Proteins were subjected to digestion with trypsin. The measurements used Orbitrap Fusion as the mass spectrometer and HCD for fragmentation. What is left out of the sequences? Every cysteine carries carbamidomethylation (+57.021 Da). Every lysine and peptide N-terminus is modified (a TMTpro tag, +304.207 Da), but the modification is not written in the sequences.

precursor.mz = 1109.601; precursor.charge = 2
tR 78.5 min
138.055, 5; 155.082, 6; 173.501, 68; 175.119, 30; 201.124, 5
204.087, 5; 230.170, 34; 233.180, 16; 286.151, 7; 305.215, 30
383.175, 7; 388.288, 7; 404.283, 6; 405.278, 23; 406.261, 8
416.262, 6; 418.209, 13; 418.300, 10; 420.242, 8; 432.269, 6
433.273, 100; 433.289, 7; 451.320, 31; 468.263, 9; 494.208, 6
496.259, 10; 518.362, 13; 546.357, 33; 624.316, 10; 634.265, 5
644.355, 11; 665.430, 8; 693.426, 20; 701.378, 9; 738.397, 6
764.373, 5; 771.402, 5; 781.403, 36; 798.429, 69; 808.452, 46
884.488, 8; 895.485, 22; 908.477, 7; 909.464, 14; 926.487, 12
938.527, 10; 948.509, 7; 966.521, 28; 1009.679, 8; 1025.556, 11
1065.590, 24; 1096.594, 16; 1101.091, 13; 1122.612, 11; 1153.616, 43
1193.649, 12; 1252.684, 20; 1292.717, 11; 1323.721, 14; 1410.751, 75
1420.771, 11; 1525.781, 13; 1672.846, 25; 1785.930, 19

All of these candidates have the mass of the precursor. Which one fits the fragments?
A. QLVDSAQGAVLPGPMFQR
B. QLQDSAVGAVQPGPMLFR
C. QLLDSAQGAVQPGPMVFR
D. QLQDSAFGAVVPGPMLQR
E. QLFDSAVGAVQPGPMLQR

(E)
b and y ion matches: 5 for A, 5 for B, 5 for C, 10 for D and 26 for E.

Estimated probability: 99%
Ion assignments: 155.082 (PG internal) | 175.119 (y1) | 286.151 (y2-NH3) | 305.215 (tag ion) | 383.175 (PGPM internal) | 405.278 (a1) | 416.262 (y3) | 433.273 (b1) | 496.259 (PGPML internal) | 518.362 (a2) | 546.357 (b2) | 624.316 (PGPMLQ internal) | 644.355 (y5) | 665.430 (a3) | 693.426 (b3) | 701.378 (y6) | 781.403 (y7-NH3) | 798.429 (y7) | 808.452 (b4) | 895.485 (b5) | 909.464 (y8-NH3) | 926.487 (y8) | 938.527 (a6) | 948.509 (b6-H2O) | 966.521 (b6) | 1025.556 (y9) | 1065.590 (b7) | 1096.594 (y10) | 1101.091 (precursor-NH3 2+) | 1122.612 (b8) | 1153.616 (y11) | 1193.649 (b9) | 1252.684 (y12) | 1292.717 (b10) | 1323.721 (y13) | 1410.751 (y14) | 1420.771 (b11) | 1525.781 (y15) | 1672.846 (y16) | 1785.930 (y17)